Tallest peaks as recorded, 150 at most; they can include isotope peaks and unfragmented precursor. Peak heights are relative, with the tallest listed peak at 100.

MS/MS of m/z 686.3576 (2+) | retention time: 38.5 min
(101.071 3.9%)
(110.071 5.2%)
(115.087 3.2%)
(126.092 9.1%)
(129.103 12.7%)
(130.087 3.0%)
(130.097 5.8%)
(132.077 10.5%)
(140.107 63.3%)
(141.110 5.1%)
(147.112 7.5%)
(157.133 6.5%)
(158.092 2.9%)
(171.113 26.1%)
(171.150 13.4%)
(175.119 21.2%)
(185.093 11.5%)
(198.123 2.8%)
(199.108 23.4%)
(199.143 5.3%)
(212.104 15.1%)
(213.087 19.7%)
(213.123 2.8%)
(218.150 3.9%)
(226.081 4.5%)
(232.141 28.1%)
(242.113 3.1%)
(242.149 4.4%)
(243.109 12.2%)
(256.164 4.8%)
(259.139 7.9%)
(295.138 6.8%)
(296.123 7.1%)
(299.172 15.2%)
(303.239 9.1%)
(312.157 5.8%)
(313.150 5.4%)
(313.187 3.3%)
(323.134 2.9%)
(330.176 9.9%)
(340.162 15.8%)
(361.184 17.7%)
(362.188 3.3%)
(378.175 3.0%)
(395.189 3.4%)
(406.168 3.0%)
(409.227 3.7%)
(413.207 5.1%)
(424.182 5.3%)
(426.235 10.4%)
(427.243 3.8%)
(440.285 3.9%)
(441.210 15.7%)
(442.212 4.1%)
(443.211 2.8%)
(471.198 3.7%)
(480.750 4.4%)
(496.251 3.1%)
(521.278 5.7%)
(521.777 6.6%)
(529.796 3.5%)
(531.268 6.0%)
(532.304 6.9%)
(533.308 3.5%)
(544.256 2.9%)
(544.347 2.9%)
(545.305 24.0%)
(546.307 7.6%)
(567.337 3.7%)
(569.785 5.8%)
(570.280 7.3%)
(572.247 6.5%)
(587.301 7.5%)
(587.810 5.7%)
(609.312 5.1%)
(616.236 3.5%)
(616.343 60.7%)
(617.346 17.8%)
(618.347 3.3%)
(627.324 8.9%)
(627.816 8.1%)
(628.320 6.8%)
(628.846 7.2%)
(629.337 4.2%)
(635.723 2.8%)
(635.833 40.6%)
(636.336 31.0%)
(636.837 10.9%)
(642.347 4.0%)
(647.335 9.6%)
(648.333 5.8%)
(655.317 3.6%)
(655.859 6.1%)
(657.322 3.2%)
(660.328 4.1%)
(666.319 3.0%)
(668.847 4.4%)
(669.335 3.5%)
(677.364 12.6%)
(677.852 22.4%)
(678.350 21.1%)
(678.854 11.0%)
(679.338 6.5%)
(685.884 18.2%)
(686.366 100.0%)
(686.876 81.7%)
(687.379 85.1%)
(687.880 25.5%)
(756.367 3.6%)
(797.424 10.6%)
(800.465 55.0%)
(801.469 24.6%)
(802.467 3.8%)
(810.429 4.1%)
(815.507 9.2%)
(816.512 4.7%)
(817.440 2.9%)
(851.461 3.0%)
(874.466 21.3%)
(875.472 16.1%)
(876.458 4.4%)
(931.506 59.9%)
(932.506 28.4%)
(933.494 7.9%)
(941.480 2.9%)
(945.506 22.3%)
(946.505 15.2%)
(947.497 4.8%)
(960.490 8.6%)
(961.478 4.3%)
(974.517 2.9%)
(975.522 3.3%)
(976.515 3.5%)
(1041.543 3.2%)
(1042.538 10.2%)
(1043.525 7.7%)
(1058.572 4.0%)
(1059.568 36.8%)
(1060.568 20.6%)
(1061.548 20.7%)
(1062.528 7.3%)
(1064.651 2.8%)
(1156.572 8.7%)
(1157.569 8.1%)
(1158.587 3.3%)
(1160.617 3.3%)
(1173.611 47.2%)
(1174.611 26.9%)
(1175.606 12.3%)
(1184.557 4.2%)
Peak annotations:
- 101.07: Q immonium
- 158.09: y1-NH3
- 171.11: a2
- 175.12: y1
- 199.11: b2
- 212.10: int(PN)
- 232.14: y2
- 243.11: int(NQ)
- 256.16: int(K(prop)A)
- 295.14: b3-H2O
- 296.12: b3-NH3
- 313.15: b3
- 340.16: int(PNQ)
- 361.18: y3
- 362.19: y3 isotope
- 424.18: b4-NH3
- 440.29: int(K(prop)AK(prop))
- 441.21: b4
- 442.21: b4 isotope
- 521.28: y8-H2O 2+
- 521.78: y8-NH3 2+
- 544.26: a5
- 545.31: y4
- 546.31: y4 isotope
- 572.25: b5
- 587.30: y9 2+
- 616.34: y5
- 617.35: y5 isotope
- 618.35: y5 2nd isotope
- 627.32: y10-NH3 2+
- 635.83: y10 2+
- 636.34: y10 2+ isotope
- 636.84: y10 2+ 2nd isotope
- 756.37: b6
- 800.47: y6
- 801.47: y6 isotope
- 802.47: y6 2nd isotope
- 931.51: y7
- 932.51: y7 isotope
- 1041.54: y8-H2O
- 1042.54: y8-NH3
- 1059.57: y8
- 1060.57: y8 isotope
- 1156.57: y9-NH3
- 1157.57: y9-NH3 isotope
- 1173.61: y9
- 1174.61: y9 isotope
- 1175.61: y9 2nd isotope
Top hit: TPNQMK(prop)AK(prop)EGR [fairly high, 90%]
Modified residues: propionylation on K6 and propionylation on K8 | Molecular formula: C57H98N18O19S | Calculated mass: 1370.6976 Da | Precursor mass error: +2.2 ppm | Explained intensity: 44% | Bonds covered: 10 of 10 | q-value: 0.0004 | Source protein: Serine/arginine-rich splicing factor 10 (SRSF10, O75494) | Protein positions: 92-102 | Species: Homo sapiens | Measured neutral mass: 1370.701 Da

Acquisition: Sample source (organism): Homo sapiens. The sample was digested using trypsin. Spectra were acquired by HCD fragmentation; the instrument was Q Exactive HF.